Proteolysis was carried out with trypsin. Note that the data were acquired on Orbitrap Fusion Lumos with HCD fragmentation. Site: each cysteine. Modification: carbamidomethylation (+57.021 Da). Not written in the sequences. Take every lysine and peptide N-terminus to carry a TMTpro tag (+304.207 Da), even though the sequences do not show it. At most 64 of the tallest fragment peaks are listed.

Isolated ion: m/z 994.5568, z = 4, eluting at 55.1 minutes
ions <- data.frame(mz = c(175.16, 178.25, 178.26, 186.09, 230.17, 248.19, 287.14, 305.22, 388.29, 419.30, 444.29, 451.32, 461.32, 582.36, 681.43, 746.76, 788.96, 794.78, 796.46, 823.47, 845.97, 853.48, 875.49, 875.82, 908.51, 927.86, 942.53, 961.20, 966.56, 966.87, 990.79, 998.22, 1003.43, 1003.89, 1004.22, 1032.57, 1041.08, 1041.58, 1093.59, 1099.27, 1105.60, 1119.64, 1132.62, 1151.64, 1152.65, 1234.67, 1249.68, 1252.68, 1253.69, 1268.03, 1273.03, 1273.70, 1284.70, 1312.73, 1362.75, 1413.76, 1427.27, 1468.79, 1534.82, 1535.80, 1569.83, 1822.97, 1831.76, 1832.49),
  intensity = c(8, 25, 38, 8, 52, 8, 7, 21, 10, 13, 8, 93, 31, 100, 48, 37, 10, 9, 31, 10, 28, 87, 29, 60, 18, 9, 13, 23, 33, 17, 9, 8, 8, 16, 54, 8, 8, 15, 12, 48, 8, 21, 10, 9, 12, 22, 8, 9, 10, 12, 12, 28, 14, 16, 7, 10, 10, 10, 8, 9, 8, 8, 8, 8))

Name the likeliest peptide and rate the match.
RPQPSGSKEDKDGSLEVTGQLGDVMK (confident, 99%)

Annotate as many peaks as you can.
186.09 int GQ | 287.14 int TGQ | 305.22 whole tag | 451.32 y1 | 461.32 b1 | 582.36 y2 | 681.43 y3 | 746.76 b12^3 | 794.78 b14^3 | 796.46 y4 | 845.97 b10^2 | 853.48 y5 | 875.49 b16^3 | 875.82 b16^3 isotope | 908.51 b17^3 | 961.20 b19^3 | 966.56 y6 | 1003.89 b20^3 | 1004.22 b20^3 isotope | 1041.58 b21^3 | 1119.64 b12^2 | 1151.64 y8 | 1152.65 y8 isotope | 1234.67 y9-18 | 1312.73 b16^2

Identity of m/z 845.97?
At m/z 845.97 the ion is b10^2, which denotes the first 10 residues (RPQPSGSKED), charge 2+.

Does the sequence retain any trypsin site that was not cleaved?
Uncut after K8 and K11; total 2.

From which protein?
Lon protease homolog, mitochondrial (Lonp1, Q8CGK3), residues 775 to 800.